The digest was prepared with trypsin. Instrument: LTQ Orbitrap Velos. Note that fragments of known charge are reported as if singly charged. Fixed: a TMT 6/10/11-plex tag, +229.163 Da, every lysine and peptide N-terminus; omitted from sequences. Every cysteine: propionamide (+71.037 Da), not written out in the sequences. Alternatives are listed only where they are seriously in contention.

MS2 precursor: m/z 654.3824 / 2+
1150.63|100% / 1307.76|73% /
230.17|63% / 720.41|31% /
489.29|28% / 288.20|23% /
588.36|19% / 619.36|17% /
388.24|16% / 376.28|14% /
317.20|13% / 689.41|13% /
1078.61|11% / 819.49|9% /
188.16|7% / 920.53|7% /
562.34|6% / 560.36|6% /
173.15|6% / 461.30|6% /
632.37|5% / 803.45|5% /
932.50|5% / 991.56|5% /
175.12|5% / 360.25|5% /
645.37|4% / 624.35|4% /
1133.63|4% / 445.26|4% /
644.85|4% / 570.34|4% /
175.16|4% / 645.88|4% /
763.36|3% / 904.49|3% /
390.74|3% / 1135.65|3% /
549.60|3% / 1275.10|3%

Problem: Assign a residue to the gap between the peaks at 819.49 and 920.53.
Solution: Gap: 101.04 | Match: threonine (T) | Residue mass: 101.05

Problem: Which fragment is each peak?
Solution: 376.28: y1, 562.34: y3, 619.36: y4, 819.49: y6, 920.53: y7, 388.24: b2, 489.29: b3, 689.41: b5, 803.45: b7, 932.50: b8, 360.25: a2, 461.30: a3, 904.49: a8, 645.88: p-NH3^2, 1307.76: p, 230.17: whole tag

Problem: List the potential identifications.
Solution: GTTLSGGQ[Deamidated]K - near certain